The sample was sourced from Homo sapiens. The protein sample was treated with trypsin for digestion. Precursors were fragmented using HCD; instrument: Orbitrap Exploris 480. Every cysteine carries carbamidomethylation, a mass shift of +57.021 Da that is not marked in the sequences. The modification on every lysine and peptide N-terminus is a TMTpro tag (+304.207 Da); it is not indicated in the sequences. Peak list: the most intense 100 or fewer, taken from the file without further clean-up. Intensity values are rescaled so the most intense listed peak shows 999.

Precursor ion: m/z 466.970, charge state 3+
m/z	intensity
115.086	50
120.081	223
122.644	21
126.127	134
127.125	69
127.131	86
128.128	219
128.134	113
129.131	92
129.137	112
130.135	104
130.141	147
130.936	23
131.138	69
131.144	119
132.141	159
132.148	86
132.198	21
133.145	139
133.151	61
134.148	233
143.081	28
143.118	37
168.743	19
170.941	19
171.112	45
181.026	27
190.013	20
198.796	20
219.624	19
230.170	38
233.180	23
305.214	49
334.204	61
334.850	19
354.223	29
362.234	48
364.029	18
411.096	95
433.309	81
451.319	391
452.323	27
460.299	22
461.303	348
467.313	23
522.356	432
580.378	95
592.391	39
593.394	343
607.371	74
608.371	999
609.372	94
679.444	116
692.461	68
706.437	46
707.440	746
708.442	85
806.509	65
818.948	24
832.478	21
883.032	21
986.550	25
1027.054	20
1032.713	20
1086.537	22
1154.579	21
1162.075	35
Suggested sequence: GVFVVAAK - confident, 99%
Mods: only the fixed ones
Monoisotopic mass: 1397.8892 Da
Intensity explained: 88%
Cleavages seen: 7 of 7
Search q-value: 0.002
Source protein: 3-ketoacyl-CoA thiolase, mitochondrial (ACAA2, P42765)
Position in protein: 6-13
Species: Homo sapiens
Neutral mass: 1397.888 Da
Fragment assignments:
115.086,int. AA-CO
120.081,immonium F
126.127,reporter
127.125,reporter
127.131,reporter
128.128,reporter
128.134,reporter
129.131,reporter
129.137,reporter
130.135,reporter
130.141,reporter
131.138,reporter
131.144,reporter
132.141,reporter
132.148,reporter
133.145,reporter
133.151,reporter
134.148,reporter
143.081,int. AA
143.118,int. VA-CO
171.112,int. VA
305.214,tag ion
362.234,b1
433.309,a2
451.319,y1
452.323,y1 M+1
461.303,b2
522.356,y2
580.378,a3
593.394,y3
608.371,b3
609.372,b3 M+1
679.444,a4
692.461,y4
707.440,b4
708.442,b4 M+1
806.509,b5